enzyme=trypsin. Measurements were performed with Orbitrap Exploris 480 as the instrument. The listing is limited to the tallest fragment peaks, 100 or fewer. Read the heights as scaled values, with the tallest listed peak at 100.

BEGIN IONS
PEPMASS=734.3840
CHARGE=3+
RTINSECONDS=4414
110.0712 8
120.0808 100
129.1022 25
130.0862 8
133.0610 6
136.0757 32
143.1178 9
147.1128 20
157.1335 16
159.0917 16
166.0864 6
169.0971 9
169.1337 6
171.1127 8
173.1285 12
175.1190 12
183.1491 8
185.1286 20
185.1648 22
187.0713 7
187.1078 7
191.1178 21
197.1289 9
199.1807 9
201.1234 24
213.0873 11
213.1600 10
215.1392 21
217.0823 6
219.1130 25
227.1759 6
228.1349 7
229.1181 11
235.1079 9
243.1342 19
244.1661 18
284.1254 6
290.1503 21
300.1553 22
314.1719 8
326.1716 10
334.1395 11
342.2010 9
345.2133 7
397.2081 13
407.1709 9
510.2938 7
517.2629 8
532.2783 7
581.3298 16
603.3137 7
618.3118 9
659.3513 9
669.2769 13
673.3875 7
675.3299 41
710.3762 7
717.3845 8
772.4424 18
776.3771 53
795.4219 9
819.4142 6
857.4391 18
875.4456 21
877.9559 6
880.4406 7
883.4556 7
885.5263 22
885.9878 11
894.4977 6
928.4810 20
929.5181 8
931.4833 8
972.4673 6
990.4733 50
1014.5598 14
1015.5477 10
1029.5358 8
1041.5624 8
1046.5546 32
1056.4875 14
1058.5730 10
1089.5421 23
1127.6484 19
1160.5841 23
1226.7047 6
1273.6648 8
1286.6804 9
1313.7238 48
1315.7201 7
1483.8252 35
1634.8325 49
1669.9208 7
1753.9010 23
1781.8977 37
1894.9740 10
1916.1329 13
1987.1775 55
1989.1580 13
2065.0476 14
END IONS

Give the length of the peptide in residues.
22 residues in total.

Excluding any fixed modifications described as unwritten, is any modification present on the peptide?
None.

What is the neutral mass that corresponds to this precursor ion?
The value is 2200.130 Da, the product of (m/z − 1.00728) and 3.

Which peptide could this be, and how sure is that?
AFALEPDLALAVDVTGTGDTPK (99%)

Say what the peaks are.
y_1 147.1128, y_2 244.1661, y_3 345.2133, y_5 517.2629, y_6 618.3118, y_7 675.3299, y_8 776.3771, y_9 875.4456, y_10 990.4733, y_11 1089.5421, y_12 1160.5841, y_13 1273.6648, b_2 219.1130, b_3 290.1503, b_5 532.2783, b_8 857.4391, b_9 928.4810, b_10 1041.5624, y_1-H2O 129.1022, y_1-NH3 130.0862, y_10-H2O 972.4673, y_18-NH3 1781.8977, y_19-NH3 1894.9740, a_2 191.1178, int(DLA) 300.1553, int(ALE) 314.1719, int(PDL) 326.1716, int(PDLA) 397.2081, int(PDLAL) 510.2938, int(PDLALA) 581.3298, imm F 120.0808